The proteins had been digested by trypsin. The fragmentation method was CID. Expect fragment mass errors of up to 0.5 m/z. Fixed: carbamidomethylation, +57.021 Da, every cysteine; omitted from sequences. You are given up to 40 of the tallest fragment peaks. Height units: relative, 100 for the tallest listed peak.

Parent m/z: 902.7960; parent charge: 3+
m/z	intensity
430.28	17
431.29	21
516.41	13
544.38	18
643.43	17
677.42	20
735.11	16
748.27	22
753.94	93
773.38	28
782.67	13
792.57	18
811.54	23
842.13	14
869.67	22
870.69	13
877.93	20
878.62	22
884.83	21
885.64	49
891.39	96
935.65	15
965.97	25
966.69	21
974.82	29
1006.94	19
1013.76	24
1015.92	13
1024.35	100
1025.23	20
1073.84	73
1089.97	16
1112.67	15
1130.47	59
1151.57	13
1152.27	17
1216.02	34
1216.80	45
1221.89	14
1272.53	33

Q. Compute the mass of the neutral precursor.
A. 2705.366 Da = 3 × (m/z − 1.00728).

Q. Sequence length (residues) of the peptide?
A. A total of 23 residues.

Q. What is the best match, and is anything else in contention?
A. QFGDIVVQHVDQLTLQHACEQLK, 99%

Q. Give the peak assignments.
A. y17^2+ 1024.35, y19^3+ 753.94, y18^2+ 1073.84, y19^2+ 1130.47, y7 885.64, y21^2+ 1216.02, y16^2+ 974.82, y8 1013.76, y21^3+ 811.54, b8-H2O 869.67, y6 748.27, b4-NH3 431.29, y5 677.42, y13^2+ 792.57, b5-NH3 544.38, b6-NH3 643.43, b4-H2O 430.28, y12^2+ 735.11, y14^2+ 842.13, b18^2+ 1015.92, b8-H2O M+1 870.69

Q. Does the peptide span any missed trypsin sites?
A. It has none.

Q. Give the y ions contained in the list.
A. y5, y6, y7, y8, y12, y13, y14, y16, y17, y18, y19 and y21.